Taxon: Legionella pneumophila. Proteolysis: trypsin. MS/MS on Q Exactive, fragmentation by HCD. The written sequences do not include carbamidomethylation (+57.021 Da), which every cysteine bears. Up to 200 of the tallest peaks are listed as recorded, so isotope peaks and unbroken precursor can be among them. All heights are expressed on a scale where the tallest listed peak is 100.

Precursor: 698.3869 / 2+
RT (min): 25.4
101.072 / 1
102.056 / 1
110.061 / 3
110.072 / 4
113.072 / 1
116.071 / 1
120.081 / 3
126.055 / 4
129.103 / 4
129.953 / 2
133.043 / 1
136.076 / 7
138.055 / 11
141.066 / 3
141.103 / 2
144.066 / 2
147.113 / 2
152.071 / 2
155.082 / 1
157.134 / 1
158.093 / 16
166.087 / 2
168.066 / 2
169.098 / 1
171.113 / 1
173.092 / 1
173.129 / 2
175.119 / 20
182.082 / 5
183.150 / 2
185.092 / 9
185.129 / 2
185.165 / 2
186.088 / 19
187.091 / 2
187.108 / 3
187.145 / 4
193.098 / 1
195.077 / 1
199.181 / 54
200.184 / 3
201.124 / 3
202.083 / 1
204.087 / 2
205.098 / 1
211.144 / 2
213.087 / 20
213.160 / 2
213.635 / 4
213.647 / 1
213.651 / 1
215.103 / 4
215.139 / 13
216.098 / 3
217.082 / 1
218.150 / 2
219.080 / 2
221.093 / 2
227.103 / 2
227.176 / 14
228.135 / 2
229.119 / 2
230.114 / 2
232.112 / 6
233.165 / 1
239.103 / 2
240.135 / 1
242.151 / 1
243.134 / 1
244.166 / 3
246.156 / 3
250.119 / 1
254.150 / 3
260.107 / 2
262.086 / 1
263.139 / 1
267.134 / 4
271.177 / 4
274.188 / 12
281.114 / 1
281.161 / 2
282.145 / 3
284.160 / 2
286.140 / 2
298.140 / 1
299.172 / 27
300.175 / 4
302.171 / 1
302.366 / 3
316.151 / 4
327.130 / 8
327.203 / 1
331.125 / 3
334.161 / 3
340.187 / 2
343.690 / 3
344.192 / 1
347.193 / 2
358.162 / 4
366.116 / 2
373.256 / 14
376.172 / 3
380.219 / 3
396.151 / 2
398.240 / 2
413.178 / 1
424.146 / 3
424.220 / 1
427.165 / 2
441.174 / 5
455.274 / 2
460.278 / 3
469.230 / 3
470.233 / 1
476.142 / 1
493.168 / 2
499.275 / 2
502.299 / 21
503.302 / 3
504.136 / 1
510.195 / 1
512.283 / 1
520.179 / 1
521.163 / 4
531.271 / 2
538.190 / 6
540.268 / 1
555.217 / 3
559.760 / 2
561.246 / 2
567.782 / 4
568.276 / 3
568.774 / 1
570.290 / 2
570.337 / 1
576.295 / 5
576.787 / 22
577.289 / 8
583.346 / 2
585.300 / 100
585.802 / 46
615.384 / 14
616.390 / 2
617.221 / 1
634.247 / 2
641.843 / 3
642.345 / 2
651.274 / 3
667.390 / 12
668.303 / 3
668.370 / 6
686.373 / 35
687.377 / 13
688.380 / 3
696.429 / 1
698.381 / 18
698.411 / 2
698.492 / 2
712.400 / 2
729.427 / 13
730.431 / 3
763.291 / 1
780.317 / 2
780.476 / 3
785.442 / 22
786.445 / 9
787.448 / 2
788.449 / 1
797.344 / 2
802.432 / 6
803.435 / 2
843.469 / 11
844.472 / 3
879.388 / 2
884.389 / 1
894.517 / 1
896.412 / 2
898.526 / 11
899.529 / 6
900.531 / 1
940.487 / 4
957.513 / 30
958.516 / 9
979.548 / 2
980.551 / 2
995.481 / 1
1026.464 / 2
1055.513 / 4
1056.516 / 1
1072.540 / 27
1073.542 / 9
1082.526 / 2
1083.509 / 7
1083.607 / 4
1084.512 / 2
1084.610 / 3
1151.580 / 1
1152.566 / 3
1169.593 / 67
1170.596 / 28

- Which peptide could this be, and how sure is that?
  IIPDNNNLEVVR [99%]

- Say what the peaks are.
  175.119  y1
274.188  y2
373.256  y3
502.299  y4
615.384  y5
729.427  y6
843.469  y7
957.513  y8
1072.540  y9
1169.593  y10
585.300  y10 2+
641.843  y11 2+
227.176  b2
158.093  y1-NH3
712.400  y6-NH3
940.487  y8-NH3
1055.513  y9-NH3
1151.580  y10-H2O
1152.566  y10-NH3
576.295  y10-H2O 2+
576.787  y10-NH3 2+
199.181  a2
698.381  parent 2+
183.150  int IP-CO
185.092  int PD-CO
201.124  int EV-CO
211.144  int IP
213.087  int PD
215.139  int LE-CO
228.135  int NL
229.119  int EV
243.134  int LE
327.130  int PDN
441.174  int PDNN
555.217  int PDNNN
668.303  int PDNNNL
102.056  immonium E
200.184  a2 13C
503.302  y4 13C
577.289  y10-NH3 2+ 13C
585.802  y10 2+ 13C
616.390  y5 13C
642.345  y11 2+ 13C
730.431  y6 13C
844.472  y7 13C
958.516  y8 13C
1056.516  y9-NH3 13C
1073.542  y9 13C
1170.596  y10 13C

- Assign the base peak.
  m/z 585.300: y10 2+, the last 10 residues (PDNNNLEVVR), charge 2+.

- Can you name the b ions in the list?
  b2.